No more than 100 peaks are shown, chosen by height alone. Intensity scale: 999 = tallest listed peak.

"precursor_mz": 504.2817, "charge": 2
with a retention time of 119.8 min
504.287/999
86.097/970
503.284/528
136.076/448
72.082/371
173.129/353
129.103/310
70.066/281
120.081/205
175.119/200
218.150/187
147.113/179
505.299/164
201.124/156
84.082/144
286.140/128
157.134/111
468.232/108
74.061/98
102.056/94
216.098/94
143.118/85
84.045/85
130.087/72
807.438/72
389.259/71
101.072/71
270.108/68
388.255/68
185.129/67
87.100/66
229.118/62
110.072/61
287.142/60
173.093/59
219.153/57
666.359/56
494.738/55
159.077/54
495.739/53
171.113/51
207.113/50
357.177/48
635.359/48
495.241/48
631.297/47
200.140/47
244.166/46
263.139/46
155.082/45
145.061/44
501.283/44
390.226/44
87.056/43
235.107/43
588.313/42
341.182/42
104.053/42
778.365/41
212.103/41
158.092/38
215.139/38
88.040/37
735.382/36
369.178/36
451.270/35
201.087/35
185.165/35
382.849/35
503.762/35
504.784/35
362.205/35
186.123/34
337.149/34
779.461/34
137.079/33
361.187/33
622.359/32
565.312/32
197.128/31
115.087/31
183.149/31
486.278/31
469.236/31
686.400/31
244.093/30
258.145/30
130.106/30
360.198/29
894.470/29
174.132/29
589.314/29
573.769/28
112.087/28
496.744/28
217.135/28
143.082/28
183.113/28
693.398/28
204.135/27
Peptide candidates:
* SINAFLTNK (0.95)
Formula: C45H74N12O14
Intensity explained: 30%
Cleavages seen: 5 of 8
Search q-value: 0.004
Neutral mass: 1006.549 Da
Specificity: one end was not made by the enzyme
Residues whose order the peaks leave open: S1-I2, F5-L6, T7-N8
Labelled peaks:
74.061 immonium T
84.082 immonium K-NH3
86.097 immonium L/I
87.056 immonium N
87.100 immonium L/I iso1
120.081 immonium F
129.103 y1-H2O
130.087 y1-NH3
130.106 y1-H2O iso1
147.113 y1
173.129 a2
174.132 a2 iso1
183.113 b2-H2O
201.124 b2
362.205 y3
369.178 b4-NH3
622.359 y5
693.398 y6
807.438 y7

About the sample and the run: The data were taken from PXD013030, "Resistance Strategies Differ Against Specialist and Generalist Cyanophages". Sample details: organism: Synechococcus; treatment: cyanophage infection. Protein digestion was performed with trypsin. The instrument was Q Exactive, and the fragmentation method was HCD.